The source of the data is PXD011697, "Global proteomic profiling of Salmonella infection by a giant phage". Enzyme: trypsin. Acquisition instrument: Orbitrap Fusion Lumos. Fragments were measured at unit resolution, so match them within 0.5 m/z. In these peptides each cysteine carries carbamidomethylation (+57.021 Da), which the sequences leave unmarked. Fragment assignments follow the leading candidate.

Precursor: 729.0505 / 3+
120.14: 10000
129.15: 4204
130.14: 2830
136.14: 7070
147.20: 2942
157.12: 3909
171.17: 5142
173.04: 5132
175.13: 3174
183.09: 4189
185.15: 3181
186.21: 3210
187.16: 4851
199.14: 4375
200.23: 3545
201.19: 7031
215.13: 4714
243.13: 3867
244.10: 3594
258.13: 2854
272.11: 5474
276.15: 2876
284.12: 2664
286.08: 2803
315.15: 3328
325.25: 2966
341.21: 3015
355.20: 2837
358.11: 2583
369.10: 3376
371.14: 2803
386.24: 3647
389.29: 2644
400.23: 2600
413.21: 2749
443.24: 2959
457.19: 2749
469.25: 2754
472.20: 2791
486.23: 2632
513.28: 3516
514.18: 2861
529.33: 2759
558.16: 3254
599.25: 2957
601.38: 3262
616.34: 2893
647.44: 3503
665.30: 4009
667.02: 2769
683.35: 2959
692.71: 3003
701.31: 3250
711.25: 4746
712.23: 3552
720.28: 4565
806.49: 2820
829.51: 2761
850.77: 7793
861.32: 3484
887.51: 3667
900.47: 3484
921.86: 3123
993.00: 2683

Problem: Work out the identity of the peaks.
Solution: 120.14 = immonium F, 850.77 = y15++, 201.19 = b2+, 173.04 = a2+, 720.28 = y13++, 129.15 = y1-H2O+, 386.24 = b4+, 900.47 = y16++, 315.15 = b3+, 601.38 = y5+, 147.20 = y1+, 276.15 = y2+, 258.13 = y2-H2O+, 371.14 = y3-H2O+, 993.00 = y18++, 389.29 = y3+

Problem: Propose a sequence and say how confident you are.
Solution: AENAVDFSGLIHQAMVILEK (firm)